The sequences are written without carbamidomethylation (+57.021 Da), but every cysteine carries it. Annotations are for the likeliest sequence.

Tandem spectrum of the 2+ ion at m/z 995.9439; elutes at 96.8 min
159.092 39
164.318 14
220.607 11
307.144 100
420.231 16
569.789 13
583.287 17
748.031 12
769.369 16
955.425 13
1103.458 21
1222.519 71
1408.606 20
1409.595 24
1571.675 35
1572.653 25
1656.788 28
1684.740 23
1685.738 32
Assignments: 307.144 y2, 1222.519 b10, 159.092 imm(W), 1571.675 b12, 1685.738 b13 13C, 1684.740 b13, 1408.606 b11, 583.287 y4, 420.231 y3, 769.369 y5, 955.425 y7
Leading candidate: RLQEGYECADWYICK, probability 90%
PTMs: only the fixed ones | Calculated mass: 1989.8713 Da | Precursor error: +1.0 ppm | Share of listed intensity explained: 72% | From protein: Peroxiredoxin (aq_858, O67024) | Neutral mass: 1989.873 Da | Order taken from the database: R1-C8, A9-D10, C14-K15

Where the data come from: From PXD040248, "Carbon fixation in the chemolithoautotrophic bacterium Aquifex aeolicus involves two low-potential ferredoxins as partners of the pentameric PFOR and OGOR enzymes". The sample is from Aquifex aeolicus. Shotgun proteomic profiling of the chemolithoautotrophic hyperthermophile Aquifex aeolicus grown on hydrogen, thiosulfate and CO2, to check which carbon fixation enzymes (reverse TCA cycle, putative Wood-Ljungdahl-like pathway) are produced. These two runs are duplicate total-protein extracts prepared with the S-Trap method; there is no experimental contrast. Recorded for this sample: strain: VF5; material: cells; medium: SME mineral medium with H2/CO2 and thiosulfate; time: late exponential phase; extract: soluble fraction. Cleaved with trypsin. Which instrument and fragmentation? Q Exactive and HCD.